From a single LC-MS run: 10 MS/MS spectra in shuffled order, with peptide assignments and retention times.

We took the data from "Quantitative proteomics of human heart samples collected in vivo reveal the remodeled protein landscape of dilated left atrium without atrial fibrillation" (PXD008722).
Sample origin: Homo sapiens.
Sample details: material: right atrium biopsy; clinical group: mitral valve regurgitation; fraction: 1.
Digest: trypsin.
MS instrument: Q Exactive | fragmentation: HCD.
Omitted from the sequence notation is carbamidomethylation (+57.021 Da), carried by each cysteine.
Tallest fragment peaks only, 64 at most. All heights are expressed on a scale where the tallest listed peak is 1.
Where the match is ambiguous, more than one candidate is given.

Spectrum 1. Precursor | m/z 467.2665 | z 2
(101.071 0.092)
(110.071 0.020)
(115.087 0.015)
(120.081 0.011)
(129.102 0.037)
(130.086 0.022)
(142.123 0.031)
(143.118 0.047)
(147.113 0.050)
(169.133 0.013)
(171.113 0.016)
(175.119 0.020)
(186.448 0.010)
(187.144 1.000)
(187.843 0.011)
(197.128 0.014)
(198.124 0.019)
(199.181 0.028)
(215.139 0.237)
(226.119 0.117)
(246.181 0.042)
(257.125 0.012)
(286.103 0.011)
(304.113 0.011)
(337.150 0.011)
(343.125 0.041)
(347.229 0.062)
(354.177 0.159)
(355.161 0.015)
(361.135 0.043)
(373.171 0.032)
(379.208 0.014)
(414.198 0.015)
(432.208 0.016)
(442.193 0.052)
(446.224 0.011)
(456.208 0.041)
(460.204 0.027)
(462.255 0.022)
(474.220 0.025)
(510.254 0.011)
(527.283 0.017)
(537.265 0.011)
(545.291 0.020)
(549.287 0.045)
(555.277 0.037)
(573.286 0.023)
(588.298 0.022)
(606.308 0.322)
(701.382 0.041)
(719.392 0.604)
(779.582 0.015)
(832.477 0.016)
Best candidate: TLLGSDTVK (prob. 0.99)
Annotation: 129.102 (y_1-H2O), 130.086 (y_1-NH3), 143.118 (internal LG-CO), 147.113 (y_1), 171.113 (internal LG), 187.144 (a_2), 197.128 (b_2-H2O), 215.139 (b_2), 246.181 (y_2), 286.103 (internal SDT-H2O), 304.113 (internal SDT), 347.229 (y_3), 361.135 (internal GSDT), 373.171 (internal LGSD), 462.255 (y_4), 549.287 (y_5), 588.298 (y_6-H2O), 606.308 (y_6), 701.382 (y_7-H2O), 719.392 (y_7), 832.477 (y_8)
RT (min): 23.7

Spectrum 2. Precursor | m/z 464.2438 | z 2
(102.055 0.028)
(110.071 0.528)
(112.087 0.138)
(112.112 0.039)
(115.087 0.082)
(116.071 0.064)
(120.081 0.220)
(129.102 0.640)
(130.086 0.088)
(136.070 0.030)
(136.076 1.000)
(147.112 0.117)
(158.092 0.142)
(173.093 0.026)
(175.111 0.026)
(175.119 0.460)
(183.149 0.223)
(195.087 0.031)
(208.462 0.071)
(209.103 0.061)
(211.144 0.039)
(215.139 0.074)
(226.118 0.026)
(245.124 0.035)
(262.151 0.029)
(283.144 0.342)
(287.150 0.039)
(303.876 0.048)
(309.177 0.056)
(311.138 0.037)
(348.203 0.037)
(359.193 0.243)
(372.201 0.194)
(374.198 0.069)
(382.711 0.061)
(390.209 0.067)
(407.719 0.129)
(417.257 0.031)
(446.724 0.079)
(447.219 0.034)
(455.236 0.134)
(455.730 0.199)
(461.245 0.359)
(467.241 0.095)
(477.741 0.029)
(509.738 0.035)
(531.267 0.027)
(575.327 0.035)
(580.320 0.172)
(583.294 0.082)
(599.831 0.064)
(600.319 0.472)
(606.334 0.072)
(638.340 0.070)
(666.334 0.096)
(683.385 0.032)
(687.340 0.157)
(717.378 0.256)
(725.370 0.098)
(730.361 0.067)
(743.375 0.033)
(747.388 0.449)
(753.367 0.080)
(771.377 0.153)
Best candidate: YFRAQSR (prob. 0.99)
Annotation: 112.087 (immonium R-NH3), 120.081 (immonium F), 136.076 (immonium Y), 158.092 (y_1-NH3), 175.119 (y_1), 245.124 (y_2-NH3), 262.151 (y_2), 283.144 (a_2), 309.177 (y_5++), 311.138 (b_2), 372.201 (y_3-H2O), 374.198 (y_6-NH3++), 382.711 (y_6++), 390.209 (y_3), 455.236 (parent-H2O++), 455.730 (parent-NH3++), 461.245 (y_4), 467.241 (b_3), 600.319 (y_5-NH3), 638.340 (a_5), 666.334 (b_5), 725.370 (a_6), 747.388 (y_6-NH3), 753.367 (b_6)
RT (min): 8.5

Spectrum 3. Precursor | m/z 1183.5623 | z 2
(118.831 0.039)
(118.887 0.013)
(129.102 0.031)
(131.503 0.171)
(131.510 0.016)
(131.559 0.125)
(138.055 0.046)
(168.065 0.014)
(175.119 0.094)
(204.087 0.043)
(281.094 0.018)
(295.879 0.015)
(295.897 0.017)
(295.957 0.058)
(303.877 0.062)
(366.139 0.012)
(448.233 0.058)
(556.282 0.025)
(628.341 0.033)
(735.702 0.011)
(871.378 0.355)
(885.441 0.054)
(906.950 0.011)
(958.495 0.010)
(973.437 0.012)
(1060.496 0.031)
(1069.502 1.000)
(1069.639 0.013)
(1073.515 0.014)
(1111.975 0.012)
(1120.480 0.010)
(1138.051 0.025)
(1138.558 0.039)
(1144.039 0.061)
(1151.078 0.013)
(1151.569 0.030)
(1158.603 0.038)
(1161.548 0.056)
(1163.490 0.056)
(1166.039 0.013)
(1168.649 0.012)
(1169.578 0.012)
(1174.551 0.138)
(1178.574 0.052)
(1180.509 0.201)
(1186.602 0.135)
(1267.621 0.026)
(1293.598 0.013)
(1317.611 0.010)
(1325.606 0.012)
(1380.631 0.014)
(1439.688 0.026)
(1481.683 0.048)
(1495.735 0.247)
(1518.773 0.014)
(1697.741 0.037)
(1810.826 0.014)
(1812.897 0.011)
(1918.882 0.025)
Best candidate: LDGNRISETSLPPDMYECLR (prob. 0.99)
Annotation: 175.119 (y_1), 448.233 (y_3), 556.282 (b_5), 871.378 (y_6), 885.441 (b_8), 1060.496 (y_18-H2O++), 1069.502 (y_18++), 1073.515 (b_10), 1158.603 (a_11), 1163.490 (y_9-NH3), 1169.578 (b_11-NH3), 1174.551 (parent-H2O++), 1180.509 (y_9), 1186.602 (b_11), 1293.598 (y_10), 1380.631 (y_11), 1481.683 (y_12), 1495.735 (b_14), 1697.741 (y_14), 1810.826 (y_15), 1918.882 (b_17)
RT (min): 48.3

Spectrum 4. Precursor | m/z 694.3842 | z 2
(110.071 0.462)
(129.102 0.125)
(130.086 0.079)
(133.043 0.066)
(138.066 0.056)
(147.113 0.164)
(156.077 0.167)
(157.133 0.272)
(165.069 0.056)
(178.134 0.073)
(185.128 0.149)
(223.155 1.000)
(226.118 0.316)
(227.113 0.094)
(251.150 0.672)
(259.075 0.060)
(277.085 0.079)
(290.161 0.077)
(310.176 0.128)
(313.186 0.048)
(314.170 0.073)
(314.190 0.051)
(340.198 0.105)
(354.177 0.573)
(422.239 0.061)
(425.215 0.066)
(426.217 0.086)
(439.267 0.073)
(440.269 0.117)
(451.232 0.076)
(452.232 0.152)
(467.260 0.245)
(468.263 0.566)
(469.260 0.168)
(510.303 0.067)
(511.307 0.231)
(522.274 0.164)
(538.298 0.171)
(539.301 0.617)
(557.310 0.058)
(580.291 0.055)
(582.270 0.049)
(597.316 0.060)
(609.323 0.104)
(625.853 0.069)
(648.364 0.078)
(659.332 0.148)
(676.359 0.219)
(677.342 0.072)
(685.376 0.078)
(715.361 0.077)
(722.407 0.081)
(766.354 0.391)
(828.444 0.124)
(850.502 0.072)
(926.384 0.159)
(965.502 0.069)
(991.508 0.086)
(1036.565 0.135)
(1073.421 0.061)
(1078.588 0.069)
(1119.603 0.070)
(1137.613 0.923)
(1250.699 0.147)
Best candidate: HITGEKLGELYK (prob. 0.99)
Annotation: 110.071 (immonium H), 129.102 (y_1-H2O), 130.086 (y_1-NH3), 147.113 (y_1), 223.155 (a_2), 251.150 (b_2), 310.176 (y_2), 609.323 (y_5), 625.853 (y_11++), 685.376 (parent-H2O++), 722.407 (y_6), 850.502 (y_7), 965.502 (b_9), 1036.565 (y_9), 1078.588 (b_10), 1119.603 (y_10-H2O), 1137.613 (y_10), 1250.699 (y_11)
Looks chimeric with: ALEM[Oxidation]CPSCFQK [z=2] - 185.128 (b_2), 314.170 (b_3), 422.239 (y_3), 582.270 (y_4), 766.354 (y_6), 926.384 (y_7), 1073.421 (y_8)
RT (min): 23.9

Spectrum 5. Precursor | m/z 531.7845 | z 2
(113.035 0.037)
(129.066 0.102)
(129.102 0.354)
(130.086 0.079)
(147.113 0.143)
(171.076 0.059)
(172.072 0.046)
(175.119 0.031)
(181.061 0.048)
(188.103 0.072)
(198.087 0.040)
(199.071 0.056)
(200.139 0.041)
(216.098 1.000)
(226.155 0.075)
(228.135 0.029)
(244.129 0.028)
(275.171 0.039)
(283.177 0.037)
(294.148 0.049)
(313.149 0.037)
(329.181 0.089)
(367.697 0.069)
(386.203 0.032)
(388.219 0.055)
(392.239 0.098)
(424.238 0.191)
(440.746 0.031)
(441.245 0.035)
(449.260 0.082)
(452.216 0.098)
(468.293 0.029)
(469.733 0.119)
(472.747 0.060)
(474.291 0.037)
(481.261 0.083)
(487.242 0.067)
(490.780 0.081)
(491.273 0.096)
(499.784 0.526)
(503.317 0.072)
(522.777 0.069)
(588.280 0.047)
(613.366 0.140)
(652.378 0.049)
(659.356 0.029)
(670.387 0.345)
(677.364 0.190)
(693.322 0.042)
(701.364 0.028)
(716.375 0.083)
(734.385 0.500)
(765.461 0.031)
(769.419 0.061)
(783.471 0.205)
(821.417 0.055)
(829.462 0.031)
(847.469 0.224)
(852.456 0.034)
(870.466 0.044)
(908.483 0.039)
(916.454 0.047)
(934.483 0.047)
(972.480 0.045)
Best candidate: TNLGPKGTM[Oxidation]K (prob. 0.99)
Annotation: 129.102 (y_1-H2O), 130.086 (y_1-NH3), 147.113 (y_1), 188.103 (a_2), 198.087 (b_2-H2O), 199.071 (b_2-NH3), 200.139 (internal NL-CO), 216.098 (b_2), 226.155 (internal PK), 228.135 (internal NL), 283.177 (internal GPK), 294.148 (y_2), 329.181 (b_3), 367.697 (y_7++), 386.203 (b_4), 388.219 (y_4-CH4SO), 392.239 (y_8-CH4SO++), 424.238 (y_8++), 449.260 (y_9-CH4SO++), 452.216 (y_4), 472.747 (y_9-NH3++), 481.261 (y_9++), 499.784 (parent-CH4SO++), 522.777 (parent-H2O++), 613.366 (y_6-CH4SO), 659.356 (y_6-H2O), 670.387 (y_7-CH4SO), 677.364 (y_6), 716.375 (y_7-H2O), 734.385 (y_7), 769.419 (b_8), 783.471 (y_8-CH4SO), 829.462 (y_8-H2O), 847.469 (y_8), 852.456 (b_9-CH4SO), 916.454 (b_9)
RT (min): 7.4

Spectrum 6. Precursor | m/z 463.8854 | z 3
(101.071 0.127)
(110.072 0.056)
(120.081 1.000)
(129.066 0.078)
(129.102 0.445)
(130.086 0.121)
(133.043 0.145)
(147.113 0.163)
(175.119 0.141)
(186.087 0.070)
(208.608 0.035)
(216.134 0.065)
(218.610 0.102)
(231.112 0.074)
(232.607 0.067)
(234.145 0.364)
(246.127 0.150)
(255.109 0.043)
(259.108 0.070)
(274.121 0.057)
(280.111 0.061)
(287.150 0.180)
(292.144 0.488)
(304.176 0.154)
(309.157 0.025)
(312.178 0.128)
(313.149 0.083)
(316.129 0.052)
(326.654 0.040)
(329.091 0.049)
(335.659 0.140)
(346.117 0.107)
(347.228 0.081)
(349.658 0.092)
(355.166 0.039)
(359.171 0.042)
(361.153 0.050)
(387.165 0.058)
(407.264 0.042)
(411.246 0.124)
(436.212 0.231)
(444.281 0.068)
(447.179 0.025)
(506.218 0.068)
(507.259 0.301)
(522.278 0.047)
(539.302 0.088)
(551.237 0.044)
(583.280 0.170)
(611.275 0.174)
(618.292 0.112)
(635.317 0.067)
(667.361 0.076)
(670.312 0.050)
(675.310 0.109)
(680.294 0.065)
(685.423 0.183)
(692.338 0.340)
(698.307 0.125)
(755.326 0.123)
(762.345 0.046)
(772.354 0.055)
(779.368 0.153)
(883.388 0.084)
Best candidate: FRCFSGQCISK (prob. 0.99)
Annotation: 101.071 (immonium Q), 120.081 (immonium F), 129.102 (y_1-H2O), 130.086 (y_1-NH3), 133.043 (immonium C(cam)), 147.113 (y_1), 186.087 (internal GQ), 216.134 (y_2-H2O), 232.607 (b_3++), 234.145 (y_2), 246.127 (internal CI-CO), 274.121 (internal CI), 287.150 (b_2-NH3), 304.176 (b_2), 309.157 (y_5-H2O++), 346.117 (internal GQC), 347.228 (y_3), 349.658 (b_5++), 361.153 (internal CIS), 436.212 (a_3), 447.179 (b_3-NH3), 507.259 (y_4), 551.237 (internal RCFS), 583.280 (a_4), 611.275 (b_4), 618.292 (y_5-NH3), 635.317 (y_5), 670.312 (a_5), 675.310 (y_6-NH3), 680.294 (b_5-H2O), 692.338 (y_6), 698.307 (b_5), 755.326 (b_6), 762.345 (y_7-NH3), 779.368 (y_7), 883.388 (b_7)
RT (min): 22.6

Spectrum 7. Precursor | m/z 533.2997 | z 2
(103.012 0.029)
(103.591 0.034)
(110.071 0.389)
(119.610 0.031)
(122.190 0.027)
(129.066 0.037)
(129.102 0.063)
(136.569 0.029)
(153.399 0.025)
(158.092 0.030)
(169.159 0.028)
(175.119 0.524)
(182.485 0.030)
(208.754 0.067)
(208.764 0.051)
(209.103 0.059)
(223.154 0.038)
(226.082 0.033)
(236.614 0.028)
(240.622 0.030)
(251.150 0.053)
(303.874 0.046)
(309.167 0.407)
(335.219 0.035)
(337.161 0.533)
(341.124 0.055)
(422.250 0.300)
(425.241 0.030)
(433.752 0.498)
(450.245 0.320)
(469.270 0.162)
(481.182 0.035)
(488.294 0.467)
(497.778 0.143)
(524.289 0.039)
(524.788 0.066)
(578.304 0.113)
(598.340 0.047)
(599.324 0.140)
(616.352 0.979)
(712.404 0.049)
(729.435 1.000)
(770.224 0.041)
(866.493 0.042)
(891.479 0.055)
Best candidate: AGAHLQGGAKR (prob. 0.99)
Annotation: 110.071 (immonium H), 129.066 (b_2), 158.092 (y_1-NH3), 175.119 (y_1), 209.103 (internal AH), 223.154 (internal HL-CO), 251.150 (internal HL), 309.167 (a_4), 337.161 (b_4), 422.250 (a_5), 425.241 (y_8-NH3++), 433.752 (y_8++), 450.245 (b_5), 469.270 (y_9++), 488.294 (y_5), 497.778 (y_10++), 524.289 (parent-H2O++), 524.788 (parent-NH3++), 578.304 (b_6), 599.324 (y_6-NH3), 616.352 (y_6), 712.404 (y_7-NH3), 729.435 (y_7), 866.493 (y_8), 891.479 (b_10)
RT (min): 4.0

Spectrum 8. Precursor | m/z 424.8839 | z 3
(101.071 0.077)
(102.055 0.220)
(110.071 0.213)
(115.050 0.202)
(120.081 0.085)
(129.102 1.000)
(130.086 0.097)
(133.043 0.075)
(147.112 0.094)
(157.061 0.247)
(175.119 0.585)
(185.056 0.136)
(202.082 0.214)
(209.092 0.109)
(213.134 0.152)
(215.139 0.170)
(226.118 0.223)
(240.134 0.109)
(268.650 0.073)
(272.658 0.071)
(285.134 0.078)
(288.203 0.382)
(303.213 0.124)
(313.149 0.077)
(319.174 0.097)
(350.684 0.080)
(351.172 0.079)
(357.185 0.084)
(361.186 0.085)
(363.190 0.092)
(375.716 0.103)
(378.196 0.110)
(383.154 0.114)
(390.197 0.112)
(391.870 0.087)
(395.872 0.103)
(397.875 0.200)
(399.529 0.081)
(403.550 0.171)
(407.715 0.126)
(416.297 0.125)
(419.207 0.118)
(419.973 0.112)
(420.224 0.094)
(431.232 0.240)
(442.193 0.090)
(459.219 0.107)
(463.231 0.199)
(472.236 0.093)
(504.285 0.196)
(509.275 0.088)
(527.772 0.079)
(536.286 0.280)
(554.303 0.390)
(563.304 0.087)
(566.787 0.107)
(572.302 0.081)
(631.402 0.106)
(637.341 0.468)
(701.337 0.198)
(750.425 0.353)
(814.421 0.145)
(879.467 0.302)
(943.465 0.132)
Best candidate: SNKEIM[Oxidation]EHIR (prob. 0.99)
Annotation: 102.055 (immonium E), 110.071 (immonium H), 175.119 (y_1), 185.056 (b_2-NH3), 202.082 (b_2), 213.134 (y_3++), 268.650 (y_4-H2O++), 288.203 (y_2), 313.149 (b_3-NH3), 319.174 (y_5-CH4SO++), 351.172 (y_5++), 375.716 (y_6-CH4SO++), 395.872 (y_9+++), 403.550 (parent-CH4SO+++), 407.715 (y_6++), 419.207 (parent-NH3+++), 442.193 (b_4-NH3), 459.219 (b_4), 463.231 (y_7-H2O++), 472.236 (y_7++), 504.285 (y_8-CH4SO++), 527.772 (y_8-NH3++), 536.286 (y_8++), 554.303 (y_4), 572.302 (b_5), 637.341 (y_5-CH4SO), 701.337 (y_5), 750.425 (y_6-CH4SO), 814.421 (y_6), 879.467 (y_7-CH4SO), 943.465 (y_7)
RT (min): 10.0

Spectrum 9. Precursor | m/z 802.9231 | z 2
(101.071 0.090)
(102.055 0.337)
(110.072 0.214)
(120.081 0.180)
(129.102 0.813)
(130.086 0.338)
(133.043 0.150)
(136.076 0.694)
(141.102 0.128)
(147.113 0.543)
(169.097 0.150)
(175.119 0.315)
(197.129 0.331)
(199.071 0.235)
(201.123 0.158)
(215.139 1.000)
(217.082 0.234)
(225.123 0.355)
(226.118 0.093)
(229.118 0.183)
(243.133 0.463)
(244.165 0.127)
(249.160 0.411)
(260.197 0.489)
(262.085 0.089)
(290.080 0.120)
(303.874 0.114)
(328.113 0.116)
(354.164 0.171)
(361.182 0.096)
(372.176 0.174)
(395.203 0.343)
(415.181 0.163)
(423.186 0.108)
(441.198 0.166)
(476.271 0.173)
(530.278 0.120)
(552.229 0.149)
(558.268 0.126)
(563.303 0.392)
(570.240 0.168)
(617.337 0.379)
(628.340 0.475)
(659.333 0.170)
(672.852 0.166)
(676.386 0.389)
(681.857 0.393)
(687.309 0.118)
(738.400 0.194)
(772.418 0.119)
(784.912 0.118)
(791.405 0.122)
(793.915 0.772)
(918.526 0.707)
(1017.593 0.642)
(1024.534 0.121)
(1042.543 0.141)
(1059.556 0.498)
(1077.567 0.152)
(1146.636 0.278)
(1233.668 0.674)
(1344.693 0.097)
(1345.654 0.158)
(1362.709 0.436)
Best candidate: ELESEVNKLSSELK (prob. 0.99)
Annotation: 102.055 (a_1), 129.102 (y_1-H2O), 130.086 (y_1-NH3), 147.113 (y_1), 199.071 (internal ES-H2O), 201.123 (internal LS), 215.139 (a_2), 217.082 (internal ES), 225.123 (b_2-H2O), 229.118 (internal EV), 243.133 (b_2), 260.197 (y_2), 354.164 (b_3-H2O), 372.176 (b_3), 441.198 (b_4-H2O), 476.271 (y_4), 563.303 (y_5), 570.240 (b_5-H2O), 617.337 (y_11++), 672.852 (y_12-H2O++), 676.386 (y_6), 681.857 (y_12++), 738.400 (y_13++), 793.915 (parent-H2O++), 918.526 (y_8), 1017.593 (y_9), 1024.534 (b_9-H2O), 1042.543 (b_9), 1146.636 (y_10), 1233.668 (y_11), 1344.693 (y_12-H2O), 1345.654 (b_12), 1362.709 (y_12)
RT (min): 43.4

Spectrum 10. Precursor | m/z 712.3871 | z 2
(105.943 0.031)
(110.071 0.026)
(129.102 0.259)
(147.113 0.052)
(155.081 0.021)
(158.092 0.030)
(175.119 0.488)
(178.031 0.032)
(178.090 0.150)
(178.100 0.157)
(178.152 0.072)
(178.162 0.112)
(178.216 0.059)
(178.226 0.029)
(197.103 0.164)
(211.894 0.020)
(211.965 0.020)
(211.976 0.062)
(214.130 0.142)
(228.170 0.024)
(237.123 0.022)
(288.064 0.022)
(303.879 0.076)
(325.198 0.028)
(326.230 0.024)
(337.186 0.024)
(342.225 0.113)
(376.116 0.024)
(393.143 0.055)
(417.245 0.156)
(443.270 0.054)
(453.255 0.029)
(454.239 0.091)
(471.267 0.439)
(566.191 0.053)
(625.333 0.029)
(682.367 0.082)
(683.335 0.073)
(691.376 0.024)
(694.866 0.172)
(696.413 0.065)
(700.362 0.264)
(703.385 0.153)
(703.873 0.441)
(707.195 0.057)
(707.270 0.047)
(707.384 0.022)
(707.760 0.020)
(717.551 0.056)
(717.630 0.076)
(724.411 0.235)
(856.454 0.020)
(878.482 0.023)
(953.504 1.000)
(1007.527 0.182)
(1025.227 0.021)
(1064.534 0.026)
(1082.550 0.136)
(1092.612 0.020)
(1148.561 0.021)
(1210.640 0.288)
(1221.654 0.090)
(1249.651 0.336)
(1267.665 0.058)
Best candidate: GRKEPGVPGELER (prob. 0.99)
Annotation: 155.081 (internal PG), 158.092 (y_1-NH3), 175.119 (y_1), 197.103 (b_2-NH3), 214.130 (b_2), 325.198 (b_3-NH3), 342.225 (b_3), 417.245 (y_3), 443.270 (a_4), 453.255 (b_4-H2O), 454.239 (b_4-NH3), 471.267 (b_4), 683.335 (y_6-NH3), 696.413 (a_7), 700.362 (y_6), 703.385 (parent-H2O++), 703.873 (parent-NH3++), 707.384 (b_7-NH3), 724.411 (b_7), 856.454 (y_8), 878.482 (b_9), 953.504 (y_9), 1007.527 (b_10), 1064.534 (y_10-H2O), 1082.550 (y_10), 1210.640 (y_11), 1221.654 (a_12), 1249.651 (b_12)
RT (min): 17.4